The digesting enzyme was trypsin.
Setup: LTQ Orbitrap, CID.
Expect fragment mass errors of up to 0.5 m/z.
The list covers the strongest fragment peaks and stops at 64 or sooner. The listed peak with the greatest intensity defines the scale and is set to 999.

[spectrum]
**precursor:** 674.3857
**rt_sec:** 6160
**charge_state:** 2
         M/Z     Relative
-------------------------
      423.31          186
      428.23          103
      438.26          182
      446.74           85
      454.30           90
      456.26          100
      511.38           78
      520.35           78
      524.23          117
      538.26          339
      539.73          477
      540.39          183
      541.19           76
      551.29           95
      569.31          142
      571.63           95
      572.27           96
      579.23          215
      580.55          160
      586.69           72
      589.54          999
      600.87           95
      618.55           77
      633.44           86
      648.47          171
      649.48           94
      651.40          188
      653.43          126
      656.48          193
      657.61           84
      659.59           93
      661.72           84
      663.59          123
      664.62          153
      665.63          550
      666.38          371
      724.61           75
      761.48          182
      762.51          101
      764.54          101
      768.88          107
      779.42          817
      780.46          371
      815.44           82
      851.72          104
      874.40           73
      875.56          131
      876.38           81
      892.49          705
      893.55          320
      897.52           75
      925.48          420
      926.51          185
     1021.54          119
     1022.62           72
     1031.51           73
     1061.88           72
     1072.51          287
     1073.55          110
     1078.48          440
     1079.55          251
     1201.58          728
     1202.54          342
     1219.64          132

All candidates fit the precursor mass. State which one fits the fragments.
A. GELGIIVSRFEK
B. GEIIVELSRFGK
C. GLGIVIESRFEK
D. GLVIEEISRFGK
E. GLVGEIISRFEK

E, sequence GLVGEIISRFEK.

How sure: 0.99
Fragment ions: y(3) 423.31, a(5) 428.23, b(5)-H2O 438.26, y(7)^2 446.74, b(5) 456.26, y(8)^2 511.38, y(9)^2 539.73, b(6)-H2O 551.29, b(6) 569.31, y(4) 579.23, y(10)^2 589.54, precursor-H2O^2 665.63, y(5) 666.38, y(6) 779.42, y(6)+i 780.46, y(7)-H2O 874.40, y(7) 892.49, y(7)+i 893.55, a(9) 897.52, b(9) 925.48, b(9)+i 926.51, y(8) 1021.54, y(8)+i 1022.62, b(10) 1072.51, b(10)+i 1073.55, y(9) 1078.48, y(9)+i 1079.55, b(11) 1201.58, b(11)+i 1202.54